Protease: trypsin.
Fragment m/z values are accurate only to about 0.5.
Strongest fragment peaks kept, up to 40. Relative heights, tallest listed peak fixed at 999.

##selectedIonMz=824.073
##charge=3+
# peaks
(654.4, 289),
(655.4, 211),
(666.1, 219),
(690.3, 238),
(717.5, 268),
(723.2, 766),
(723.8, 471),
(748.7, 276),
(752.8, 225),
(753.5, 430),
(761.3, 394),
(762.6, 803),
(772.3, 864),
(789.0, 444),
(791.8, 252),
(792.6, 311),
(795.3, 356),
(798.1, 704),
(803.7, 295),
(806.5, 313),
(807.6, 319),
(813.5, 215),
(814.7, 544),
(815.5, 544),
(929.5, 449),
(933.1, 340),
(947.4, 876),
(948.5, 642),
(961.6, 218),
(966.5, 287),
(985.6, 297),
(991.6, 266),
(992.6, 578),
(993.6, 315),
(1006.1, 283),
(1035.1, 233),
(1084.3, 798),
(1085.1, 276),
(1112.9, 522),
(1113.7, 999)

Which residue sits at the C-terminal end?
Arginine (R).

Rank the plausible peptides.
  GVFPVLHTDSKDQVWADDVDAR, probability 99%

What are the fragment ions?
690.3,y6+
723.2,y19+++
752.8,y13++
761.3,y7+
762.6,b14++
772.3,y20+++
929.5,y16++
947.4,y8+
966.5,b9+
1006.1,b18++
1084.3,y19++
1112.9,b20++

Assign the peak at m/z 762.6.
Peak at m/z 762.6, assigned b14++: the first 14 residues (GVFPVLHTDSKDQV), charge 2+.

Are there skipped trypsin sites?
The number of missed sites is 1: after K11.

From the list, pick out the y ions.
y6, y7, y8, y13, y16, y19 and y20.

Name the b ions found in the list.
b9, b14, b18 and b20.